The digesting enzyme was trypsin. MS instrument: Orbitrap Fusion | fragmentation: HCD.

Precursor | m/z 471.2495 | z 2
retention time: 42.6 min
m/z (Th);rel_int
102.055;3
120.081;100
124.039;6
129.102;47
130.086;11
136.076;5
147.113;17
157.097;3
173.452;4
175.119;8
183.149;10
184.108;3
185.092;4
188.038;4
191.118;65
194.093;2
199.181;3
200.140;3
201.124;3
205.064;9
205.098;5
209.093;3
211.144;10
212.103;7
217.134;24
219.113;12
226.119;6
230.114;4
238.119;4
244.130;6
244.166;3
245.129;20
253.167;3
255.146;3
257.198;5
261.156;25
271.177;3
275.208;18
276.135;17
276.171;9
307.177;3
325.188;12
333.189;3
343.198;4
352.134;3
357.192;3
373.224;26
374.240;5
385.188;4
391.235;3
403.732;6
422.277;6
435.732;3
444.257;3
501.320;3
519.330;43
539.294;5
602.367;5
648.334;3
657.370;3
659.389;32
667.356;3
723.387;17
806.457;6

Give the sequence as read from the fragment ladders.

The precursor has m/z 471.2495 and charge 2+, which gives a neutral mass of 940.484 Da.

y ions: C-terminus first, starting mass water plus a proton (19.018):
y1 147.113: +128.095 = K
y2 275.208: +128.095 = K
y3 422.277: +147.069 = F
y4 519.330: +97.053 = P
y6 723.387: +204.057 = possibly G + M(+15.99)
What is left from the last y ion to MH+: 218.10 = possibly A + F

From a start of one proton (1.007), the b ions read from the N-terminal end:
b2 219.113: +218.106 = possibly A + F
b3 276.135: +57.022 = G

b 276.135 plus y 519.330 differs from the neutral mass plus two protons by 147.03 = M(+15.99)

What the steps support is [gap 218.106]GM(ox)PFKK; they leave the rest open.

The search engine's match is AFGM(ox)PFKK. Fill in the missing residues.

218.106 Da is AF, whose residues add up to 218.106.
Whole peptide: calculated 940.484 Da, measured 940.484.

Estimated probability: 99%
Fragment assignments:
120.081	imm(F)
129.102	y1-H2O
130.086	y1-NH3
147.113	y1
191.118	a2
205.064	int GM(ox)
205.098	int FG
217.134	int PF-CO
219.113	b2
245.129	int PF
257.198	y2-H2O
275.208	y2
276.135	b3
276.171	int FK
352.134	int FGM(ox)
373.224	int PFK
403.732	y7-CH4SO^2+
422.277	y3
435.732	y7^2+
501.320	y4-H2O
519.330	y4
602.367	y5-CH4SO
659.389	y6-CH4SO
723.387	y6
806.457	y7-CH4SO
Likely co-fragmented peptide: LRPGDQVTVDSAR/3 at m/z 471.92, with y1 175.119, y3 333.189, b5 539.294, y6 648.334, b6 667.356